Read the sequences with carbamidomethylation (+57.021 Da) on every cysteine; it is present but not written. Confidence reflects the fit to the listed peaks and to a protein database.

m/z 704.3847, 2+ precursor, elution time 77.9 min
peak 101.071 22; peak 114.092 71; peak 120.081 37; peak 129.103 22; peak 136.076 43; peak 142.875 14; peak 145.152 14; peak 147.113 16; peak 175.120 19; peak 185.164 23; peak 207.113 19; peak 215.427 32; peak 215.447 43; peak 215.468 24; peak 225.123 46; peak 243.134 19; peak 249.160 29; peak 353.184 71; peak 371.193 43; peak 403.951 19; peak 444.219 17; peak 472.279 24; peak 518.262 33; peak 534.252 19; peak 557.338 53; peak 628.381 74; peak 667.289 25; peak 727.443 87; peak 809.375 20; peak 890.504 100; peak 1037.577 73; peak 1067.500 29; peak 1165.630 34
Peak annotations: {"y8": 890.504, "y7": 727.443, "y6": 628.381, "y9": 1037.577, "a1": 114.092, "b3-H2O": 353.184, "y5": 557.338, "b2-H2O": 225.123, "b3": 371.193, "Y immonium": 136.076, "F immonium": 120.081, "y10": 1165.630, "b4": 518.262, "Q immonium": 101.071, "b2": 243.134, "y1": 175.120}
Interpretation: [Acetyl]-VTQFYVAPTALR
Confidence: 90%
Mods: acetylation on the N-terminus
Formula: C66H102N16O18
Theoretical neutral mass: 1406.7558 Da
Precursor mass error: -0.7 ppm
Bond coverage: 7 of 11
From protein: Acetyl-coenzyme A synthetase 1 (ACS1, Q01574)
Residues: 407-418
Species: Saccharomyces cerevisiae
Neutral mass: 1406.755 Da

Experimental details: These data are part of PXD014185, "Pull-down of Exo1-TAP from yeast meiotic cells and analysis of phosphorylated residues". Taxonomy: Saccharomyces cerevisiae. Sample conditions: strain: VBD2070; material: meiotic cells; genotype: ndt80 deletion, Exo1-TAP, inducible CDC5; treatment: CDC5 induction; time: 8 h 15 min in meiosis (1 h 15 min after CDC5 induction); medium: sporulation medium; extract: Exo1-TAP pull-down, excised gel band. The peptides result from digestion with trypsin. The fragmentation method was HCD, and the measurements were made on Q Exactive HF-X.